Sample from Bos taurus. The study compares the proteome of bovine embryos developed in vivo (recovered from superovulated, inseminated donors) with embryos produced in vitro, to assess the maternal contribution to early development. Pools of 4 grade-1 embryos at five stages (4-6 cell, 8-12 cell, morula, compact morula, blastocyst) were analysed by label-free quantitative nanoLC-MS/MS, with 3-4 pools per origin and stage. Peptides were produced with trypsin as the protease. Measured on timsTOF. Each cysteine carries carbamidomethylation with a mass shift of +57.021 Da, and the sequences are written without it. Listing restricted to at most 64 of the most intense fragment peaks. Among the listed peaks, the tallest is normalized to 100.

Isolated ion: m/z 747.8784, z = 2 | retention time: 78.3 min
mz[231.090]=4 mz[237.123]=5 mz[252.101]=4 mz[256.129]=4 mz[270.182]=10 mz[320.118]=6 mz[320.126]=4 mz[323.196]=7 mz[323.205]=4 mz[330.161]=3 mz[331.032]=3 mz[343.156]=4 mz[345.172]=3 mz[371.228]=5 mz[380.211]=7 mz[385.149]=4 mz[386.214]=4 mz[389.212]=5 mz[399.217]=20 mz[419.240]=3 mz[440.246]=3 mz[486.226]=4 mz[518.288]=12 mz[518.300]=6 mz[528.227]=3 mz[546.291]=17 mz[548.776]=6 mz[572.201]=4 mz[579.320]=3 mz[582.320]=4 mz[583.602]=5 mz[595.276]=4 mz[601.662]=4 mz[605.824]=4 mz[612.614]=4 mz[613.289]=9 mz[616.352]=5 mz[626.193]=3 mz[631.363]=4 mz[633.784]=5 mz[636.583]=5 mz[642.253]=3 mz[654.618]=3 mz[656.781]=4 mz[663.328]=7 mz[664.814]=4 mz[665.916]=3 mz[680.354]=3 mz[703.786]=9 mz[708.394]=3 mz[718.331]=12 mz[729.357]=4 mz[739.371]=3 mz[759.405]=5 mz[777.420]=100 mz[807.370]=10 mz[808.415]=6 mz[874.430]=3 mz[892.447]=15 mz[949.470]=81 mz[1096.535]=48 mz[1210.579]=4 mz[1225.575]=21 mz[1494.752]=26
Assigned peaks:
| m/z | ion |
|---|---|
| 579.320 | y5 |
| 777.420 | y7 +PT |
| 389.212 | y7²⁺ |
| 892.447 | y8 +D |
| 949.470 | y9 +G |
| 1096.535 | y10 +F |
| 548.776 | y10²⁺ |
| 1225.575 | y11 +E |
| 613.289 | y11²⁺ |
| 270.182 | b3 +LGV |
| 399.217 | b4 +E |
| 546.291 | b5 +F |
| 718.331 | b7 +GD |
| 759.405 | y7-H2O |
| 380.211 | y7-H2O²⁺ |
| 874.430 | y8-H2O |
| 371.228 | a4 |
| 739.371 | precursor-NH3²⁺ |
| 1494.752 | precursor |
| 256.129 | internal-PTG |
| 343.156 | internal-PTGS |
Possible peptides:
1. LGVEFGDPTGSLFR: 90%
Mods: none
Monoisotopic mass: 1493.7514 Da
Cleavages seen: 6 of 13
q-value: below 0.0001
Protein's organism: Bos taurus
Neutral mass: 1493.742 Da